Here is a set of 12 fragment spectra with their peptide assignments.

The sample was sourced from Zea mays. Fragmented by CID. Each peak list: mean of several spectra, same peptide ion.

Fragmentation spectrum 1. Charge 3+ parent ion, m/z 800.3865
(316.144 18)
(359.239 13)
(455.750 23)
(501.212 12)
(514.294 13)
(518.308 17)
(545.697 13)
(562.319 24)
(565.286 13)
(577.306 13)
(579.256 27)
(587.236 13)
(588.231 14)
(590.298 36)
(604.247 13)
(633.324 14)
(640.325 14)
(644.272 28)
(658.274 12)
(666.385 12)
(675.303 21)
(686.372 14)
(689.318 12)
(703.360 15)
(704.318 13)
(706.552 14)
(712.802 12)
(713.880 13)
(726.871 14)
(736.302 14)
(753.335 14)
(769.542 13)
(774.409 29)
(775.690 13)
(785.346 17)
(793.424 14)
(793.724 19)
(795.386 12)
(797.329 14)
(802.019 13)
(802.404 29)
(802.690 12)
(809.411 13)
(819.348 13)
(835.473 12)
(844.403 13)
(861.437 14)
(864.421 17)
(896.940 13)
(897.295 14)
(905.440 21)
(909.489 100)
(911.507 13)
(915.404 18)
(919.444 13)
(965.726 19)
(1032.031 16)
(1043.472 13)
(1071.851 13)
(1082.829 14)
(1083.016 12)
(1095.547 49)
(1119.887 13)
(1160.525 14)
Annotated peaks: y_4 at 518.308, y_7 at 909.489, y_9 at 1095.547, b_5 at 587.236, b_8 at 915.404, b_9 at 1043.472, y_18-H2O++ at 1083.016
Possible peptides: {"DTQNQTQVQNFGEPFFMVIR": "90%"}
Backbone bonds with an ion: 6 of 19

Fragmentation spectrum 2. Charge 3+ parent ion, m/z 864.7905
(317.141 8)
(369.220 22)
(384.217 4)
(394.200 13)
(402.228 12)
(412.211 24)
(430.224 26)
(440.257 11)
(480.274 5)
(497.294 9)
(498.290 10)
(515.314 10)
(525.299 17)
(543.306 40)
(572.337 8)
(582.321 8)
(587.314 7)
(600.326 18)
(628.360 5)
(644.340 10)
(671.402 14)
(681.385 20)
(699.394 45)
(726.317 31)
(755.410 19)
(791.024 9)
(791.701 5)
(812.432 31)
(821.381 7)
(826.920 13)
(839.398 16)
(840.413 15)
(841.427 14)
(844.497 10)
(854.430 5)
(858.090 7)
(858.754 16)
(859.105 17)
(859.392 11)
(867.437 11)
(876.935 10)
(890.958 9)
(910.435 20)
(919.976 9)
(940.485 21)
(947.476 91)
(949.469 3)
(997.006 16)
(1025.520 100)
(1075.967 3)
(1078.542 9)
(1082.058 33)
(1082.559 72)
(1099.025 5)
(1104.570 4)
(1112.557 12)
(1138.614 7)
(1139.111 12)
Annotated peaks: y_3 at 369.220, y_4 at 440.257, y_5 at 587.314, y_7 at 755.410, y_8 at 812.432, y_9 at 940.485, y_12++ at 644.340, y_18++ at 947.476, y_19++ at 997.006, y_20++ at 1025.520, y_21++ at 1082.058, y_22++ at 1138.614, b_4 at 317.141, b_5 at 430.224, b_6 at 543.306, b_7 at 600.326, b_8 at 699.394, b_17++ at 826.920, b_18++ at 890.958, b_23++ at 1112.557, b_5-H2O at 412.211, b_6-H2O at 525.299, b_7-H2O at 582.321, b_8-H2O at 681.385, a_5 at 402.228, a_6 at 515.314, a_7 at 572.337, a_8 at 671.402, precursor-NH3+++ at 859.105, y_21++ iso1 at 1082.559, y_22++ iso1 at 1139.111
Possible peptides: {"ASASLLGVPLGHN[Deamidated]SSFLQGPAFAPPR": "90%"}
Backbone bonds with an ion: 12 of 25

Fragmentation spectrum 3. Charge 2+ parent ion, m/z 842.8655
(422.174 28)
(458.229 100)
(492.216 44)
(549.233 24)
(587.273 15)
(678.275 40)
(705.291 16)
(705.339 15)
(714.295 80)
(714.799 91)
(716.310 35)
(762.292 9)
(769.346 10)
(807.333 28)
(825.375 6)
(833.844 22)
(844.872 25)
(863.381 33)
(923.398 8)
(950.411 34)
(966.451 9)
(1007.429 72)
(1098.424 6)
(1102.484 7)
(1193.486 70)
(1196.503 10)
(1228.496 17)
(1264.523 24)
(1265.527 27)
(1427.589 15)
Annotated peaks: y_4 at 458.229, y_5 at 587.273, y_6 at 716.310, y_7 at 863.381, y_8 at 950.411, y_9 at 1007.429, y_11 at 1193.486, y_12 at 1264.523, y_13 at 1427.589, y_13++ at 714.295, y_14++ at 807.333, b_4 at 492.216, b_5 at 549.233, b_6 at 678.275, b_10 at 1098.424, y_13-H2O++ at 705.291, precursor-H2O++ at 833.844, y_13++ iso1 at 714.799, y_12 iso1 at 1265.527
Possible peptides: {"AWYAGEGSFEEPEGR": "99%"}
Backbone bonds with an ion: 11 of 14

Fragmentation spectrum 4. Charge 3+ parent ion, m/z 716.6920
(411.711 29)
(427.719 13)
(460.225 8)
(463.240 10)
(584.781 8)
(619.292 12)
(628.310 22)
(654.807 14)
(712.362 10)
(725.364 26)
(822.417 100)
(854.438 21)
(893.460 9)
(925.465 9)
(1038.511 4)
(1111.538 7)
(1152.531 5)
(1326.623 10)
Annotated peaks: y_4 at 460.225, y_6 at 628.310, y_7 at 725.364, y_8 at 822.417, y_8++ at 411.711, y_9 at 893.460, y_12 at 1152.531, b_7 at 712.362, b_9 at 854.438, b_9++ at 427.719, b_10 at 925.465, b_10++ at 463.240, b_12 at 1111.538, b_13++ at 584.781, b_15 at 1326.623, b_14-H2O++ at 619.292, b_15-H2O++ at 654.807
Possible peptides: {"ATRPSQAAAAADGSAPPPAPGMR": "99%"}
Backbone bonds with an ion: 11 of 22

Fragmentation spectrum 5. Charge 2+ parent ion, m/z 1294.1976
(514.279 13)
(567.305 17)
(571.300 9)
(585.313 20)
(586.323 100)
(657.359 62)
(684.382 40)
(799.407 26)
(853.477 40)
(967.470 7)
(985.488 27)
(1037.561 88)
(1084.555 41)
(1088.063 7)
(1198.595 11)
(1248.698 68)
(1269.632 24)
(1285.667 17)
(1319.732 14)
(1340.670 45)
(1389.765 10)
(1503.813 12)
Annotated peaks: y_6 at 586.323, y_7 at 657.359, y_9 at 853.477, y_11 at 1037.561, y_15 at 1389.765, y_16 at 1503.813, y_22++ at 1088.063, b_5 at 514.279, b_6 at 585.313, b_7 at 684.382, b_8 at 799.407, b_9 at 985.488, b_10 at 1084.555, b_11 at 1198.595, b_12 at 1269.632, b_13 at 1340.670, b_6-H2O at 567.305, b_9-H2O at 967.470, precursor-NH3++ at 1285.667
Possible peptides: {"ALDITAVDWVNAAPLPSPVAPGSAVR": "99%"}
Backbone bonds with an ion: 14 of 25

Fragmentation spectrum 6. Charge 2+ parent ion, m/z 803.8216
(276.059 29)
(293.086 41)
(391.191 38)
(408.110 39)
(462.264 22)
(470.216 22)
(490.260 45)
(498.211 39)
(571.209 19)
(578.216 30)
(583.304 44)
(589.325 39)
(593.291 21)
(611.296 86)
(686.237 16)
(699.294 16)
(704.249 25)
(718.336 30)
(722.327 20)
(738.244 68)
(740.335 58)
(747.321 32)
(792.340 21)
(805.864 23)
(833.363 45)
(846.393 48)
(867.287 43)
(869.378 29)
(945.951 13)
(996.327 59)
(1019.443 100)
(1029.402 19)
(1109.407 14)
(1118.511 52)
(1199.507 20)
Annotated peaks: y_2 at 293.086, y_3 at 408.110, y_5 at 578.216, y_6 at 738.244, y_7 at 867.287, y_8 at 996.327, y_9 at 1109.407, b_5 at 498.211, b_6 at 611.296, b_7 at 740.335, b_8 at 869.378, b_9 at 1029.402, b_11 at 1199.507, y_2-NH3 at 276.059, b_6-H2O at 593.291, b_7-H2O at 722.327, a_5 at 470.216, a_6 at 583.304
Possible peptides: {"DDGPLLEEC[Carbamidomethyl]GLDC[Carbamidomethyl]N": "99%"}
Backbone bonds with an ion: 7 of 13

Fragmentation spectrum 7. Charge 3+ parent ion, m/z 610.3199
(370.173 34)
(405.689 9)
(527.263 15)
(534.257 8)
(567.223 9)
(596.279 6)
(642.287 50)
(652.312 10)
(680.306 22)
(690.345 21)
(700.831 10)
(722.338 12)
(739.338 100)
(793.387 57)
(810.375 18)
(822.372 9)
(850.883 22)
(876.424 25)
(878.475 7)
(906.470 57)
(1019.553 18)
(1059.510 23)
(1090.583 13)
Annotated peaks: y_5 at 527.263, y_6 at 642.287, y_7 at 739.338, y_7++ at 370.173, y_8 at 810.375, y_8++ at 405.689, b_5 at 567.223, b_6 at 680.306, b_7 at 793.387, b_8 at 906.470, b_9 at 1019.553, b_10 at 1090.583, a_6 at 652.312, a_8 at 878.475
Possible peptides: {"DAWHGLILLAPN[Deamidated]GHGTR": "99%"}
Backbone bonds with an ion: 8 of 16

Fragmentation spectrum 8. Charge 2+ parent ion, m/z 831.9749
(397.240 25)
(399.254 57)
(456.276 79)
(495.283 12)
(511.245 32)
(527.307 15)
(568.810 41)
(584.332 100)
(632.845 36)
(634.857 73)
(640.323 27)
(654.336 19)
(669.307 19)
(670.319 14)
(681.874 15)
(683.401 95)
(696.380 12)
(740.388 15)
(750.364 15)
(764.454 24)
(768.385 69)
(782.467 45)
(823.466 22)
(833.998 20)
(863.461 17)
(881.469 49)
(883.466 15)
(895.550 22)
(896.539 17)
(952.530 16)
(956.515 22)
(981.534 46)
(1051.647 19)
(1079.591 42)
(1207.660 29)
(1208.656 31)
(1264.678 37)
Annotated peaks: y_4 at 399.254, y_5 at 456.276, y_6 at 527.307, y_7 at 584.332, y_8 at 683.401, y_9 at 782.467, y_10 at 895.550, y_12 at 1051.647, b_6 at 511.245, b_8 at 669.307, b_9 at 768.385, b_10 at 881.469, b_12 at 1079.591, b_14 at 1207.660, b_15 at 1264.678, b_9-H2O at 750.364, b_10-H2O at 863.461, a_9 at 740.388, precursor-NH3++ at 823.466, b_8 iso1 at 670.319, y_10 iso1 at 896.539, b_14 iso1 at 1208.656
Possible peptides: {"AGVGPETGVLVVGAGPIGL": "99%"}
Backbone bonds with an ion: 10 of 18

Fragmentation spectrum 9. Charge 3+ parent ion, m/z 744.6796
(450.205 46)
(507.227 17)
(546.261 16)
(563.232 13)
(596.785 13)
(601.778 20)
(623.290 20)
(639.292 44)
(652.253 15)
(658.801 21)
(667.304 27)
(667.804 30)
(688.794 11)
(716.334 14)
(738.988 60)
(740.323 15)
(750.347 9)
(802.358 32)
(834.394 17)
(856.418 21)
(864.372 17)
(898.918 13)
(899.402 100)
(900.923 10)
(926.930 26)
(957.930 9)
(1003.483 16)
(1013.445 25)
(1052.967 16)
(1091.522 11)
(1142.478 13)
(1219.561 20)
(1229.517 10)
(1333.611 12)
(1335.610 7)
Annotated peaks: y_5 at 639.292, y_6 at 802.358, y_7 at 899.402, y_7++ at 450.205, y_8 at 1013.445, y_8++ at 507.227, y_9 at 1142.478, y_10 at 1229.517, y_11++ at 688.794, b_8 at 856.418, b_9 at 1003.483, b_11 at 1219.561, b_12 at 1333.611, b_12++ at 667.304, y_9-NH3++ at 563.232, precursor-NH3+++ at 738.988, internal PYFED at 652.253, b_12++ iso1 at 667.804
Possible peptides: {"AGYSIHLNFSENPYFEDTK": "90%"}
Backbone bonds with an ion: 7 of 18

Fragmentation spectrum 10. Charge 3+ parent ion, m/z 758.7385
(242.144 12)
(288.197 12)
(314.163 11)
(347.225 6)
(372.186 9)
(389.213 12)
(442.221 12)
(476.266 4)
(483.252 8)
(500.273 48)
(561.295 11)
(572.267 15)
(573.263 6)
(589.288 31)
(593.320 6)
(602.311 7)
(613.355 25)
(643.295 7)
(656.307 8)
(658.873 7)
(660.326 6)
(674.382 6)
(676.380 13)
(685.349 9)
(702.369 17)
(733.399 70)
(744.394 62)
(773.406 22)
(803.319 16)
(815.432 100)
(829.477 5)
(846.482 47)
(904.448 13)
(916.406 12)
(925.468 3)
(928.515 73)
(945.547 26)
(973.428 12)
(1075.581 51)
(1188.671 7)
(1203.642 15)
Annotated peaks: y_3 at 347.225, y_4 at 476.266, y_6 at 676.380, y_7 at 733.399, y_8 at 846.482, y_9 at 945.547, y_12 at 1188.671, b_8 at 803.319, b_9 at 916.406, b_10 at 973.428, y_9-NH3 at 928.515
Possible peptides: {"AMADSQAQLGIGSVVLGTVESLK": "90%"}
Backbone bonds with an ion: 10 of 22

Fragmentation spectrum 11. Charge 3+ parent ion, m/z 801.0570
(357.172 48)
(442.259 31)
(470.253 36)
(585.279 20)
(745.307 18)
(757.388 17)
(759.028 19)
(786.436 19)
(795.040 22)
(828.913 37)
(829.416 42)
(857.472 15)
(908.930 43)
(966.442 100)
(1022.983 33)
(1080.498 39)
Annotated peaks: y_8 at 786.436, y_9 at 857.472, y_16++ at 828.913, y_17++ at 908.930, y_18++ at 966.442, y_19++ at 1022.983, y_20++ at 1080.498, b_4 at 357.172, b_5 at 470.253, b_6 at 585.279, b_7 at 745.307, a_5 at 442.259, precursor-H2O+++ at 795.040, y_16++ iso1 at 829.416
Possible peptides: {"AGLDIDC[Carbamidomethyl]GSYVQQHAAAAIQQGK": "90%"}
Backbone bonds with an ion: 7 of 22

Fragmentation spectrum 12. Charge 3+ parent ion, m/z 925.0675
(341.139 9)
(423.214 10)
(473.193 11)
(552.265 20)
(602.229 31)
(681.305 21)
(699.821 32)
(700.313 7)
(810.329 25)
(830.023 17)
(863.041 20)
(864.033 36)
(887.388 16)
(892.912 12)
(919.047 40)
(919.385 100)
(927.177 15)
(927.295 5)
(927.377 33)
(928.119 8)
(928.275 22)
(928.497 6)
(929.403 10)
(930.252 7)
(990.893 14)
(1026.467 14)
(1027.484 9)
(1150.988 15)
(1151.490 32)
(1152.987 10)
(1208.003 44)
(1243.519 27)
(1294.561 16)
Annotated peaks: y_3 at 423.214, y_4 at 552.265, y_5 at 681.305, y_8 at 1026.467, y_11++ at 699.821, y_14++ at 892.912, y_18++ at 1150.988, y_19++ at 1208.003, y_20++ at 1243.519, y_21+++ at 863.041, b_5 at 473.193, b_6 at 602.229, b_4-H2O at 341.139, precursor-H2O+++ at 919.047, precursor-NH3+++ at 919.385, y_11++ iso1 at 700.313, y_8 iso1 at 1027.484, y_18++ iso1 at 1151.490
Possible peptides: {"DATANEEEEKEEDKEMTLEEFEK": "90%"}
Backbone bonds with an ion: 11 of 22